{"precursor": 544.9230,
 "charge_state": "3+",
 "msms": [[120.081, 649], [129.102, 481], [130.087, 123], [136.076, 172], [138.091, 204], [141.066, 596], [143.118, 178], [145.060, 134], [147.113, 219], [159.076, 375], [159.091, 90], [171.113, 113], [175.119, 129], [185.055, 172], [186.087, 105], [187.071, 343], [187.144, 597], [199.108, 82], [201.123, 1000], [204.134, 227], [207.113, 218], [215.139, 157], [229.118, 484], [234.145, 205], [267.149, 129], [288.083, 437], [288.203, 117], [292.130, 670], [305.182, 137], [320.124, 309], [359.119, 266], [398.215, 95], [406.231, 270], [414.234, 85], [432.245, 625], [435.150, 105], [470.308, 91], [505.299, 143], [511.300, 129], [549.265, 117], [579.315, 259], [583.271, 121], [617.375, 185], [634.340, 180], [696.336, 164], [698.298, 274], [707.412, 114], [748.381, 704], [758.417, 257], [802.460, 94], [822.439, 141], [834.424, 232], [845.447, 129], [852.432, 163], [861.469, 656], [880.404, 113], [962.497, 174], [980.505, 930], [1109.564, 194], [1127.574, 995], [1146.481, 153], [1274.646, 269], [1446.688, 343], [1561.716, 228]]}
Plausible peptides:
1) ADD[Carbamidomethyl]FFGTDKFPTSK | 0.75
2) [Carbamidomethyl]-ADDFFGTDKFPTSK | 0.10
Same sequence; the site is what is uncertain.
Assignments (first sequence):
| m/z | ion |
|---|---|
| 147.113 | y1 |
| 234.145 | y2 |
| 432.245 | y4 |
| 579.315 | y5 |
| 707.412 | y6 |
| 822.439 | y7 |
| 980.505 | y9 |
| 1127.574 | y10 |
| 1274.646 | y11 |
| 1446.688 | y12 |
| 1561.716 | y13 |
| 187.071 | b2 |
| 359.119 | b3 |
| 129.102 | y1-H2O |
| 130.087 | y1-NH3 |
| 414.234 | y4-H2O |
| 962.497 | y9-H2O |
| 1109.564 | y10-H2O |
| 159.076 | a2 |
| 435.150 | int(DD[Carbamidomethyl]F) |
| 120.081 | immonium F |

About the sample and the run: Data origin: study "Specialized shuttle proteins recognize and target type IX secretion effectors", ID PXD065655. The sample material stems from Flavobacterium johnsoniae. Conditions of this sample: strain: CJ1827 (streptomycin-resistant derivative of ATCC 17061); material: cell lysate; medium: Casitone Yeast Extract (CYE); extract: anti-GFP co-immunoprecipitation after DSSO cross-linking. Peptides were produced with trypsin as the protease. Spectrometer: Q Exactive Plus. Note that fragments of known charge are reported as if singly charged.